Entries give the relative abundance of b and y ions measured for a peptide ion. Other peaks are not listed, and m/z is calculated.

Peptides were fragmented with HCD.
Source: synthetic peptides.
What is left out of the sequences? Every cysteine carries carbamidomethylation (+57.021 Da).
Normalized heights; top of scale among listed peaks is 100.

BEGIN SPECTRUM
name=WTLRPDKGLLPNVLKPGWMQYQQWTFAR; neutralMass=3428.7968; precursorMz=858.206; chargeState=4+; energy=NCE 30
#peak_mz | Rel. Int. | label
175.119 | 15 | y1
246.156 | 4 | y2
288.134 | 12 | b2
393.224 | 15 | y3
477.761 | 9 | b8^2
494.272 | 30 | y4
534.303 | 31 | b9^2
535.315 | 5 | b14^3
550.270 | 8 | y8^2
557.319 | 20 | b4
590.846 | 66 | b10^2
639.372 | 9 | b11^2
679.819 | 4 | y10^2
680.349 | 45 | y16^3
680.352 | 45 | y5
745.928 | 18 | b13^2
750.714 | 36 | y18^3
769.399 | 17 | b6
777.765 | 14 | b20^3
788.409 | 9 | y19^3
802.470 | 12 | b14^2
808.410 | 61 | y6
832.119 | 7 | b21^3
849.896 | 36 | y13^2
866.517 | 9 | b15^2
897.494 | 15 | b7
913.943 | 12 | y14^2
917.492 | 8 | b23^3
936.469 | 39 | y7
954.516 | 8 | b8
970.485 | 16 | y15^2
1067.600 | 19 | b9
1077.041 | 12 | y17^2
1099.532 | 34 | y8
1125.568 | 100 | y18^2
1166.143 | 9 | b20^2
1180.684 | 52 | b10
1182.109 | 7 | y19^2
1227.591 | 22 | y9
1358.631 | 7 | y10
1698.785 | 19 | y13
END SPECTRUM

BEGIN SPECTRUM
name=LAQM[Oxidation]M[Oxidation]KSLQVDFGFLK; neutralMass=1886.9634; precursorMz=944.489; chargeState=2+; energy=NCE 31
#peak_mz | Rel. Int. | label
147.113 | 43 | y1
185.128 | 17 | b2
260.197 | 62 | y2
313.187 | 43 | b3
407.265 | 23 | y3
460.222 | 20 | b4
464.287 | 48 | y4
532.267 | 7 | b9^2
581.802 | 2 | b10^2
607.258 | 4 | b5
611.355 | 100 | y5
639.315 | 11 | b11^2
641.364 | 5 | y11^2
712.849 | 2 | b12^2
714.881 | 3 | y12^2
726.382 | 46 | y6
735.353 | 5 | b6
741.360 | 9 | b13^2
788.399 | 11 | y13^2
814.894 | 1 | b14^2
822.385 | 4 | b7
825.451 | 28 | y7
852.428 | 8 | y14^2
887.947 | 6 | y15^2
935.469 | 15 | b8
953.509 | 24 | y8
1063.527 | 7 | b9
1066.593 | 23 | y9
1153.625 | 58 | y10
1162.596 | 4 | b10
1277.623 | 7 | b11
1281.720 | 24 | y11
1428.755 | 7 | y12
1481.713 | 1 | b13
END SPECTRUM

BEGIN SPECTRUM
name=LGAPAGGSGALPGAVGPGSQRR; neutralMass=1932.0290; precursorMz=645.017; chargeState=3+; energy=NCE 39
#peak_mz | Rel. Int. | label
171.113 | 30 | b2
175.119 | 22 | y1
242.150 | 9 | b3
339.203 | 4 | b4
350.696 | 2 | y6^2
379.207 | 3 | y7^2
492.770 | 2 | y10^2
541.297 | 40 | y11^2
597.839 | 11 | y12^2
611.315 | 4 | b8
633.357 | 6 | y13^2
661.868 | 22 | y14^2
668.336 | 2 | b9
700.385 | 3 | y6
705.384 | 18 | y15^2
733.895 | 21 | y16^2
739.373 | 3 | b10
757.406 | 6 | y7
762.406 | 100 | y17^2
797.924 | 90 | y18^2
846.450 | 28 | y19^2
856.475 | 3 | y8
881.969 | 2 | y20^2
910.480 | 8 | y21^2
1081.586 | 10 | y11
END SPECTRUM

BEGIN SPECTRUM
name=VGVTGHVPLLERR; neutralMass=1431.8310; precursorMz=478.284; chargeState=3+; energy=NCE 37
#peak_mz | Rel. Int. | label
157.097 | 17 | b2
166.114 | 4 | y2^2
175.119 | 100 | y1
331.220 | 15 | y2
392.245 | 35 | y6^2
441.780 | 25 | y7^2
487.295 | 5 | b10^2
510.309 | 7 | y8^2
538.820 | 35 | y9^2
551.294 | 5 | b6
589.344 | 61 | y10^2
638.878 | 17 | y11^2
667.389 | 62 | y12^2
783.484 | 54 | y6
END SPECTRUM